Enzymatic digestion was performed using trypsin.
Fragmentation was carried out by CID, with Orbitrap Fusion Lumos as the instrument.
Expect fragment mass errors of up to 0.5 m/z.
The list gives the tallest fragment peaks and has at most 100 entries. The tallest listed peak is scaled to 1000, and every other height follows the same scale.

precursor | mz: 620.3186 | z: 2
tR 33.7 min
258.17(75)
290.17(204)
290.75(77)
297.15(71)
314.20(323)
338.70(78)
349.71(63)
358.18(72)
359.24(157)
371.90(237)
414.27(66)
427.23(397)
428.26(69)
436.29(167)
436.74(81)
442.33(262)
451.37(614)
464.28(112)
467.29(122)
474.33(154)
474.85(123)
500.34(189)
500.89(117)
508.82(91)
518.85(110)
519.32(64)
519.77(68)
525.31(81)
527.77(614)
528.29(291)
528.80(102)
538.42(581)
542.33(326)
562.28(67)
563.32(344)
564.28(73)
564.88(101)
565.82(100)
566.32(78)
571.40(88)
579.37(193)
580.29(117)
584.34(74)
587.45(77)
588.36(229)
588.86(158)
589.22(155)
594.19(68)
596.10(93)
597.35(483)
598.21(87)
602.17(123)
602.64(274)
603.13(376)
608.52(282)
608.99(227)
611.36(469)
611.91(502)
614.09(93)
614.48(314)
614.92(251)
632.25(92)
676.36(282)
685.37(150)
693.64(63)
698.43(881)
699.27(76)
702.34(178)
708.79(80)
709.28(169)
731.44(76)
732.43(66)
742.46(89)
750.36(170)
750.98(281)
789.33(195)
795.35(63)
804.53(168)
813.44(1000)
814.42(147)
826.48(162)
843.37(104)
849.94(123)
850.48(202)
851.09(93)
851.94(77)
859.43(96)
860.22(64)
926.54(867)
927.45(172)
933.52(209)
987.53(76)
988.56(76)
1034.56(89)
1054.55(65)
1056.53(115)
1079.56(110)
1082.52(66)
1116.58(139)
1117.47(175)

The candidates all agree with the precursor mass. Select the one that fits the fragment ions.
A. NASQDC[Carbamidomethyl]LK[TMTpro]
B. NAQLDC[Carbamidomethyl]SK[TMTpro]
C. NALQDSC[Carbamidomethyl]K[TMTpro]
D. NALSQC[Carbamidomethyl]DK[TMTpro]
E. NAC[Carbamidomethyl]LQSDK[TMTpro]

B, i.e. NAQLDC[Carbamidomethyl]SK[TMTpro]. Matched ions (b and y): 7 for A, 13 for B, 10 for C, 7 for D and 7 for E.

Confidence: firm, 99%
Interpreted peaks: {"b3-NH3": 297.15, "b3": 314.20, "b4": 427.23, "b4 isotope": 428.26, "y1": 451.37, "b5-NH3": 525.31, "y6++": 527.77, "y2": 538.42, "b5": 542.33, "y7++": 563.32, "parent-H2O++": 611.36, "y3": 698.43, "y3 isotope": 699.27, "b6": 702.34, "b7": 789.33, "y4-H2O": 795.35, "y4": 813.44, "y4 isotope": 814.42, "y5": 926.54, "y5 isotope": 927.45, "y6": 1054.55}